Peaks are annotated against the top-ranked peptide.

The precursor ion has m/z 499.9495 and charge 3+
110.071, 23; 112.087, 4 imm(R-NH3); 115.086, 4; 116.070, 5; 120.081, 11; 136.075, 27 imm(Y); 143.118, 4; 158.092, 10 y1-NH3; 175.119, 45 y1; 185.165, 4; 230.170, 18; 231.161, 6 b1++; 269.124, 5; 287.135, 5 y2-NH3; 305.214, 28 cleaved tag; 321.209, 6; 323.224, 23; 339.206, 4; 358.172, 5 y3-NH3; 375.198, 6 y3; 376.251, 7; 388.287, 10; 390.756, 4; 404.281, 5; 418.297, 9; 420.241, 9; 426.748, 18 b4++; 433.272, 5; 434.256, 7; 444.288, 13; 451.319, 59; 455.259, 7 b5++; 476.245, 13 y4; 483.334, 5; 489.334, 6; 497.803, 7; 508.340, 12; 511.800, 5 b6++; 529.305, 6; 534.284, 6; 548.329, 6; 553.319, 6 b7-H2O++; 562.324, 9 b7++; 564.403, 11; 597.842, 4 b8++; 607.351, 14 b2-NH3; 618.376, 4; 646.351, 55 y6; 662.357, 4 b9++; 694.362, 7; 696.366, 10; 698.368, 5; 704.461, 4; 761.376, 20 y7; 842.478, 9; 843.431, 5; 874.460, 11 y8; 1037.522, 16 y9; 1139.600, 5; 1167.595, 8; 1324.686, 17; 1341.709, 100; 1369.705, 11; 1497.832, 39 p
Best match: [TMTpro]-RYLDGLTAER [very high, 99%]
Monoisotopic mass: 1496.8272 Da
Precursor error: -0.3 ppm
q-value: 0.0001
Source protein: Keratin, type II cytoskeletal 2 epidermal (KRT2, P35908)
Position in protein: 238-247
Observed mass: 1496.827 Da
Order not shown by the fragments: none

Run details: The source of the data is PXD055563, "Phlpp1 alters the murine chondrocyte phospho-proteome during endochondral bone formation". The origin of the sample is Mus musculus. Experimental condition: material: chondrocytes; extract: total protein (unenriched); fraction: 04. Digested with trypsin. Measured on Orbitrap Fusion Lumos.